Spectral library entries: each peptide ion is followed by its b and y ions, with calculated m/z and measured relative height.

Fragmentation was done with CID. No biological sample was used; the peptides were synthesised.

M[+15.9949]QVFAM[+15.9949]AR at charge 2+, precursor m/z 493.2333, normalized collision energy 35
  "838.424","100" y(7)
  "811.348","40" b(7)
  "740.311","50" b(6)
  "710.365","680" y(6)
  "611.297","1000" y(5)
  "593.275","50" b(5)
  "522.238","130" b(4)
  "464.229","370" y(4)
  "419.716","30" y(7)++
  "393.191","120" y(3)
  "375.170","610" b(3)
  "355.686","10" y(6)++
  "306.152","20" y(5)++
  "276.101","400" b(2)
  "246.156","60" y(2)
  "175.119","80" y(1)

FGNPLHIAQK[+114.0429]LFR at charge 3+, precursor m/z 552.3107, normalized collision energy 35
  "989.589","20" y(7)
  "978.516","30" b(9)
  "876.505","40" y(6)
  "850.457","30" b(8)
  "805.468","60" y(5)
  "779.420","40" b(7)
  "754.428","410" y(12)++
  "740.907","80" b(12)++
  "725.917","260" y(11)++
  "677.409","120" y(4)
  "668.896","1000" y(10)++
  "667.372","130" b(11)++
  "666.336","60" b(6)
  "620.370","50" y(9)++
  "610.830","70" b(10)++
  "563.828","100" y(8)++
  "529.277","80" b(5)
  "495.298","130" y(7)++
  "489.761","110" b(9)++
  "438.756","100" y(6)++
  "435.271","120" y(3)
  "425.732","50" b(8)++
  "416.193","10" b(4)
  "403.238","40" y(5)++
  "390.214","50" b(7)++
  "339.208","10" y(4)++
  "333.672","20" b(6)++
  "322.187","120" y(2)
  "319.140","100" b(3)
  "205.097","50" b(2)
  "175.119","40" y(1)

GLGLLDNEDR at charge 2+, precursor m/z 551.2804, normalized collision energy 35
  "931.448","207" y(8)
  "927.442","69" b(9)
  "874.427","80" y(7)
  "812.415","23" b(8)
  "761.342","1000" y(6)
  "683.372","11" b(7)
  "648.258","667" y(5)
  "569.329","34" b(6)
  "533.231","379" y(4)
  "522.770","11" y(9)++
  "466.228","241" y(8)++
  "454.302","264" b(5)
  "437.717","34" y(7)++
  "419.188","46" y(3)
  "381.175","57" y(6)++
  "341.218","184" b(4)
  "290.146","57" y(2)
  "228.134","115" b(3)
  "175.119","34" y(1)
  "171.113","34" b(2)